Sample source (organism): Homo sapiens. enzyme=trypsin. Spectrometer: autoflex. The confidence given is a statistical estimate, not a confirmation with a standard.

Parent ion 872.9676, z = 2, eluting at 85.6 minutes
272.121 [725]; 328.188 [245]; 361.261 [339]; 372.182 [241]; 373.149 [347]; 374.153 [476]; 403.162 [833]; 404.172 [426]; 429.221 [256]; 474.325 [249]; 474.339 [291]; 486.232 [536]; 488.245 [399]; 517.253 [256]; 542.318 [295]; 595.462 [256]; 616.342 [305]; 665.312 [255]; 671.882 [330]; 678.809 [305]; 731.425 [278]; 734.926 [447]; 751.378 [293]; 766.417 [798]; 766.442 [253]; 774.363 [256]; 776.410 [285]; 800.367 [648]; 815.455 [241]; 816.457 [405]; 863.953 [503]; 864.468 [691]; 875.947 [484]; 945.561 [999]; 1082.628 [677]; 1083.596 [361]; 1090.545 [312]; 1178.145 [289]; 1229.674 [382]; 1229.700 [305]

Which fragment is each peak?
[(474.325, "y4"), (731.425, "y6 +EQ"), (945.561, "y8 +TI"), (1082.628, "y9 +H"), (1229.700, "y10 +F"), (671.882, "y11 2+ +I"), (815.455, "y14 2+ +VGM"), (272.121, "b3 +DVG"), (403.162, "b4 +M"), (800.367, "b7 +IFH"), (863.953, "precursor-H2O 2+"), (864.468, "precursor-NH3 2+")]

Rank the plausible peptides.
DVGMIFHTIEQLTLK (prob. 99%)

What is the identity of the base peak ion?
m/z 945.561 represents y8, namely the last 8 residues (TIEQLTLK), charge 1+.